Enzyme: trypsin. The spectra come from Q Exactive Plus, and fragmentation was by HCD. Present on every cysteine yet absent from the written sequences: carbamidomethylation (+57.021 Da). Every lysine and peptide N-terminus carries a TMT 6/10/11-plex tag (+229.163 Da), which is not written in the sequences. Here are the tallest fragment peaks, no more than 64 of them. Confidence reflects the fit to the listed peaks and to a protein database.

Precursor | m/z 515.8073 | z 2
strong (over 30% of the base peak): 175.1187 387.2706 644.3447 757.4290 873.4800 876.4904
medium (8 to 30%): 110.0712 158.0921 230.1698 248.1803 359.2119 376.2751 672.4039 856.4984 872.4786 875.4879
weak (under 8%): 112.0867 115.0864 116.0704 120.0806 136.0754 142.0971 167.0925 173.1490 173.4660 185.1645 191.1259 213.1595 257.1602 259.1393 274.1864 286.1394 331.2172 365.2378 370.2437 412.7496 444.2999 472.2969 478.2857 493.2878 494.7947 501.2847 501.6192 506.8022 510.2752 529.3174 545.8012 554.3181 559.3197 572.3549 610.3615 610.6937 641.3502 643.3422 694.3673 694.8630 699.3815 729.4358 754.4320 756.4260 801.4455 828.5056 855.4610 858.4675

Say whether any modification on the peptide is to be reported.
No, none.

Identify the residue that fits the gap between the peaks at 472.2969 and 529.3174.
The spacing of 57.0205 matches glycine (G), whose residue mass is 57.0215.

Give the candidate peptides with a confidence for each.
ELGDLVR
Reliability: secure, 99%
Also possible: n/a

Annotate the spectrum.
644.3447 = b4, 175.1187 = y1, 757.4290 = b5, 387.2706 = y3, 230.1698 = whole tag, 856.4984 = b6, 672.4039 = y6, 359.2119 = b1, 158.0921 = y1-NH3, 257.1602 = y2-NH3, 331.2172 = a1, 472.2969 = b2, 529.3174 = b3, 559.3197 = y5, 506.8022 = prec-H2O 2+, 828.5056 = a6, 729.4358 = a5, 112.0867 = immonium R-NH3, 274.1864 = y2, 444.2999 = a2, 370.2437 = y3-NH3, 185.1645 = int LV-CO, 286.1394 = int LGD, 213.1595 = int LV

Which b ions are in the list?
b1, b2, b3, b4, b5 and b6.